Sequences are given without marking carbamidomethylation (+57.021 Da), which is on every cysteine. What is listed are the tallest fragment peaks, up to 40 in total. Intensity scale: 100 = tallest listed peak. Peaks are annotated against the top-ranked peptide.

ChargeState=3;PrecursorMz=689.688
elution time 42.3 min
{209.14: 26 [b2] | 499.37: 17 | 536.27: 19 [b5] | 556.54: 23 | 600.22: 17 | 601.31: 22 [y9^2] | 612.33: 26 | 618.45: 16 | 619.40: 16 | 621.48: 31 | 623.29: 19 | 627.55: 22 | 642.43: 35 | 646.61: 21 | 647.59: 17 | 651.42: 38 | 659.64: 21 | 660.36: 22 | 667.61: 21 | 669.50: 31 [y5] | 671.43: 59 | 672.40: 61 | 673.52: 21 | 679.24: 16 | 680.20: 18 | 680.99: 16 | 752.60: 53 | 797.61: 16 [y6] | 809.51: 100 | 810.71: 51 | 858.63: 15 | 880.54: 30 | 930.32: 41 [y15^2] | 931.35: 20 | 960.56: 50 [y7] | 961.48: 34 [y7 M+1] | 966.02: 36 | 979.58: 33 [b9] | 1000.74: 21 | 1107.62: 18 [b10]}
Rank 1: HADLVNSELKYKETYEK
Match confidence: 90%
Molecular formula: C92H143N23O31; Intensity explained: 25%; Bond coverage: 7 of 16; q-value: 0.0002; Protein: Nebulin (Neb, A0A571BF58); Position in protein: 5209-5225; Residues the ladder does not order: H1-A2, D3-V5, N6-E8, E13-K17

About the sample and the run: Sampled organism(s): Mus musculus. The proteins underwent trypsin digestion. Instrument: LTQ Orbitrap Elite, CID. Fragment masses are of low resolution, good to about 0.5 m/z.